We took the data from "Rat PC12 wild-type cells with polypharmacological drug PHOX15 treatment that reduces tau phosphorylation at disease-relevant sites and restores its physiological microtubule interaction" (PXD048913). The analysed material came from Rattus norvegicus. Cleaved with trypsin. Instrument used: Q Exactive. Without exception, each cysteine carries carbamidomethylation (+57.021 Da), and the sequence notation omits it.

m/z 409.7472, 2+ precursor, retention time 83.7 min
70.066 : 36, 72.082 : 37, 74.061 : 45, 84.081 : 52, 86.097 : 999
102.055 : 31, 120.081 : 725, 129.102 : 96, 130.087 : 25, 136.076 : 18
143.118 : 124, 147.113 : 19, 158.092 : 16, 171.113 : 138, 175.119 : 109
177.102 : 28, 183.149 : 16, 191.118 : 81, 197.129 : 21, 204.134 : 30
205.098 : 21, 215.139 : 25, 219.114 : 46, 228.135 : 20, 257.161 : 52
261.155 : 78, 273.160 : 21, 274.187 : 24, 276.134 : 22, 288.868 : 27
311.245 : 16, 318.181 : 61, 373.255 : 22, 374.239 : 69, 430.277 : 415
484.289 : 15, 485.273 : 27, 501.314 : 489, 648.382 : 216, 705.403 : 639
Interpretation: LGFAGVVR (99%)
Modified residues: none; Formula: C38H63N11O9; Precursor mass error: -1.4 ppm; Intensity explained: 87%; Precursor neutral mass: 817.480 Da; Stretches of unproven order: none
Labelled peaks: 72.082 imm(V); 86.097 imm(L/I); 120.081 imm(F); 143.118 a2; 158.092 y1-17; 171.113 b2; 175.119 y1; 177.102 internal GF-28; 191.118 internal FA-28; 205.098 internal GF; 219.114 internal FA; 228.135 internal AGV; 257.161 y2-17; 274.187 y2; 276.134 internal GFA; 318.181 b3; 373.255 y3; 430.277 y4; 484.289 y5-17; 501.314 y5; 648.382 y6; 705.403 y7